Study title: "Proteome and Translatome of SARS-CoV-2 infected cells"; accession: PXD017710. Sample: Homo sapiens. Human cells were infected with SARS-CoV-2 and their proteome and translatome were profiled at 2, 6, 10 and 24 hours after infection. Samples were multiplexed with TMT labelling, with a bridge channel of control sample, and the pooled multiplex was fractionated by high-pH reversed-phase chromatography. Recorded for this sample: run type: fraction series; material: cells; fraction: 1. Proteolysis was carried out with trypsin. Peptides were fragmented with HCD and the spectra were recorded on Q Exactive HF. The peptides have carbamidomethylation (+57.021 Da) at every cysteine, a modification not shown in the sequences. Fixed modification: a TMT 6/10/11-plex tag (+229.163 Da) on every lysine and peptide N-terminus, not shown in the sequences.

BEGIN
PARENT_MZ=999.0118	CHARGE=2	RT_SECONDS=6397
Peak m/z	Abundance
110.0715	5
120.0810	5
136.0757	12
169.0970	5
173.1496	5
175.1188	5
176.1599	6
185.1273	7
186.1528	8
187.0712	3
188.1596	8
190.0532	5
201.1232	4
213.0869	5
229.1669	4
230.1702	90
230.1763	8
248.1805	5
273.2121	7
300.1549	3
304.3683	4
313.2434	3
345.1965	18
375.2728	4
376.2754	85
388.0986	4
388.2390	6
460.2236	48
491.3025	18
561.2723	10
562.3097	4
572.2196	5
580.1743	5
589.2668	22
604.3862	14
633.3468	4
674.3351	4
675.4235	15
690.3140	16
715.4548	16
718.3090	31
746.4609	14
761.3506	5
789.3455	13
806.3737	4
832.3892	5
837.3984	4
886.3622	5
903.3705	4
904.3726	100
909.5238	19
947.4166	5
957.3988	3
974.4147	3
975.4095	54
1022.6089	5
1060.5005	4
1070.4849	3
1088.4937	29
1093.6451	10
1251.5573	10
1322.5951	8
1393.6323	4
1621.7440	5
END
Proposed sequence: DDEEADAIYAALDK [0.99]
Modified residues: only the fixed ones
Formula: C81[13C]8H139N17[15N]2O32
Share of listed intensity explained: 81%
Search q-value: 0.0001
Protein: Pre-mRNA-processing factor 6 (PRPF6, O94906)
Observed mass: 1996.009 Da
Ion assignments: [(136.0757, "imm(Y)"), (185.1273, "internal-AI"), (187.0712, "internal-AD"), (230.1702, "cleaved tag"), (300.1549, "internal-DAI"), (345.1965, "b1"), (376.2754, "y1"), (460.2236, "b2"), (491.3025, "y2"), (561.2723, "a3"), (589.2668, "b3"), (604.3862, "y3"), (675.4235, "y4"), (690.3140, "a4"), (718.3090, "b4"), (746.4609, "y5"), (761.3506, "a5"), (789.3455, "b5"), (886.3622, "b6-H2O"), (904.3726, "b6"), (909.5238, "y6"), (947.4166, "a7"), (957.3988, "b7-H2O"), (975.4095, "b7"), (1022.6089, "y7"), (1060.5005, "a8"), (1070.4849, "b8-H2O"), (1088.4937, "b8"), (1093.6451, "y8"), (1251.5573, "b9"), (1322.5951, "b10"), (1393.6323, "b11"), (1621.7440, "b13")]